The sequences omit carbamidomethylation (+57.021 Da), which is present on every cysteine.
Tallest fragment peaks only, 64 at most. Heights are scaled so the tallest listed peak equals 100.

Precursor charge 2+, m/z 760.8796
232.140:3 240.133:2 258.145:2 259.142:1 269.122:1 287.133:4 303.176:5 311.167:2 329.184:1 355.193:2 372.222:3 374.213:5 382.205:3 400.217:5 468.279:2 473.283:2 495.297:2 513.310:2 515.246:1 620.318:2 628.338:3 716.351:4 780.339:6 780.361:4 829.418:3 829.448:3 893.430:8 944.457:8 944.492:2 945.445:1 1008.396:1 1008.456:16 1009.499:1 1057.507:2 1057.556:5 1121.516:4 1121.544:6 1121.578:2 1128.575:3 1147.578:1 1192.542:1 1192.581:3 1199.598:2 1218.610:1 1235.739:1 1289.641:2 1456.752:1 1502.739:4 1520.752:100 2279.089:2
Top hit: IGSAALDLCM[Oxidation]VAAGR, 99%
Modified residues: oxidation on M10; Precursor error: -2.7 ppm; Bond coverage: 11 of 14; Residues the ladder does not order: I1-S3, G14-R15
Peak labels: {"232.140": "y2", "303.176": "y3", "374.213": "y4", "473.283": "y5", "620.318": "y6", "780.339": "y7", "893.430": "y8", "1008.456": "y9", "1121.544": "y10", "1192.581": "y11", "258.145": "b3", "329.184": "b4", "400.217": "b5", "513.310": "b6", "628.338": "b7", "1147.578": "b11", "1218.610": "b12", "1289.641": "b13", "716.351": "y7-CH4SO", "944.457": "y9-CH4SO", "1057.556": "y10-CH4SO", "1128.575": "y11-CH4SO", "240.133": "b3-H2O", "311.167": "b4-H2O", "382.205": "b5-H2O", "495.297": "b6-H2O", "372.222": "a5", "1520.752": "prec", "287.133": "GSAA internal", "945.445": "y9-CH4SO iso1"}

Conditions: Experimental condition: organism: Mycobacterium bovis BCG; medium: Sauton medium; extract: SDS-PAGE gel band, in-gel trypsin digest. Protease: trypsin. The mass spectrometer used for acquisition was TripleTOF 5600.